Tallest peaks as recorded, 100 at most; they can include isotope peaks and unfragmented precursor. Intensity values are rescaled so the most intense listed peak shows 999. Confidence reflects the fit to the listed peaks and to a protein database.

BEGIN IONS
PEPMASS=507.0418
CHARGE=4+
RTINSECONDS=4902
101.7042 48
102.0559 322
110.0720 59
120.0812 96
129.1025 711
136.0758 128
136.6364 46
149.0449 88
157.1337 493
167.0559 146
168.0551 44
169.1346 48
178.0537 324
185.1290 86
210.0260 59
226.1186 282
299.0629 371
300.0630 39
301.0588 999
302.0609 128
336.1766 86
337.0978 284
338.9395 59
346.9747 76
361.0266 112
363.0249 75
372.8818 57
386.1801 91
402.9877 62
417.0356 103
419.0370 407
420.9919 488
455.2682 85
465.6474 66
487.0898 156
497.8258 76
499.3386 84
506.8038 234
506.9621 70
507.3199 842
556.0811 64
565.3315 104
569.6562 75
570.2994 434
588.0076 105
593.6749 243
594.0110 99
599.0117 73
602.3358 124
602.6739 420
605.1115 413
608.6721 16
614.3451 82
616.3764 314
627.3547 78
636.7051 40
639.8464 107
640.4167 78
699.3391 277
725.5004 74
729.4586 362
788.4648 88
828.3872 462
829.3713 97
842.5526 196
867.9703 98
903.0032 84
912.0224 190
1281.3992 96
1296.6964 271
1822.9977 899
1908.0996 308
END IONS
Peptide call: AIRNDEELNKLLGRVTIA - firm, 99%
Mods: none; Molecular formula: C87H153N27O28; Error: +0.1 ppm; Intensity explained: 33%; Bonds covered: 9 of 17; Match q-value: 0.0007; Observed mass: 2024.138 Da; Stretches of unproven order: A1-I2, R3-N4, L8-K10, G13-T16, I17-A18
Peak labels:
  616.3764 y6
  729.4586 y7
  842.5526 y8
  614.3451 y16+++
  185.1290 b2
  455.2682 b4
  570.2994 b5
  699.3391 b6
  828.3872 b7
  1296.6964 b11
  1822.9977 b16
  912.0224 b16++
  639.8464 b11-H2O++
  903.0032 b16-H2O++
  157.1337 a2
  386.1801 internal-RND
  102.0559 immonium E

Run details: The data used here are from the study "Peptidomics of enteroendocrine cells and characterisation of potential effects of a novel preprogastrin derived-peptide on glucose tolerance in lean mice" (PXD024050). The sample comes from Mus musculus. No protease was used to prepare these peptides. Instrument = Q Exactive.